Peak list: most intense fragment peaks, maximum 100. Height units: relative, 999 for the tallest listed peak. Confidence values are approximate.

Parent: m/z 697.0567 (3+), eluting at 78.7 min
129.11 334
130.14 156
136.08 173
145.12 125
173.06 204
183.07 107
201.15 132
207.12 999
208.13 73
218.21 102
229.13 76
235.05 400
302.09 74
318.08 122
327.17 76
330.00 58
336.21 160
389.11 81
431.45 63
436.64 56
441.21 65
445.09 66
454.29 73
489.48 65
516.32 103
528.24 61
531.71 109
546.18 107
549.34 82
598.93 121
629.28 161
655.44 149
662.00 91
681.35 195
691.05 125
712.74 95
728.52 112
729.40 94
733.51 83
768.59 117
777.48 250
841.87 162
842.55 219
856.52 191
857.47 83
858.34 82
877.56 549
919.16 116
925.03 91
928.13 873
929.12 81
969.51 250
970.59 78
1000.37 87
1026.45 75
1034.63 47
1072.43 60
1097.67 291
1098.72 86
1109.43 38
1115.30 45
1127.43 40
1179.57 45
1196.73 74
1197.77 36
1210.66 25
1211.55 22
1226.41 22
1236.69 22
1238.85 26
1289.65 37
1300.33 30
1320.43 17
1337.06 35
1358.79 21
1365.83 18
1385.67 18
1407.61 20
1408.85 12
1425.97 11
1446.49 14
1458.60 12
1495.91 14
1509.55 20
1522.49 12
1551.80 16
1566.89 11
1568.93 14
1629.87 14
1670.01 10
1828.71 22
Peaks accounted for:
m/z 129.11: y1-H2O
m/z 145.12: y3^2
m/z 201.15: y2-NH3
m/z 207.12: a2
m/z 218.21: y2
m/z 235.05: b2
m/z 318.08: b3-H2O
m/z 336.21: b3
m/z 389.11: b4-H2O
m/z 516.32: y5
m/z 549.34: y10^2
m/z 598.93: y11^2
m/z 629.28: y6
m/z 655.44: y12^2
m/z 681.35: b12^2
m/z 691.05: parent-H2O^3
m/z 712.74: y13^2
m/z 728.52: y7
m/z 768.59: y14-H2O^2
m/z 777.48: y14^2
m/z 841.87: y15^2
m/z 856.52: y8
m/z 857.47: y8+i
m/z 877.56: y16^2
m/z 919.16: y17-H2O^2
m/z 928.13: y17^2
m/z 969.51: y9
m/z 970.59: y9+i
m/z 1097.67: y10
m/z 1098.72: y10+i
m/z 1196.73: y11
m/z 1197.77: y11+i
Potential peptides: {"SFTAEEDIVKLQVINLAAK": 0.99}
Elemental formula: C94H157N23O30; Monoisotopic mass: 2088.1467 Da; Mass error: +0.8 ppm; Intensity explained: 67%; Bond coverage: 15 of 18; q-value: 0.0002; Protein match: AP-3 complex subunit beta-2 (Ap3b2, Q9JME5); Position in protein: 529-547; Organism: Mus musculus; Neutral mass: 2088.148 Da; Order taken from the database: S1-F2, N15-L16, A18-K19

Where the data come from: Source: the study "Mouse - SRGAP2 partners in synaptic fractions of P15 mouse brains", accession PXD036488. The sample comes from Mus musculus. Protease for the digest: trypsin. For these measurements the instrument was Orbitrap Fusion and fragmentation was done by HCD. Fragments were measured at unit resolution, so match them within 0.5 m/z.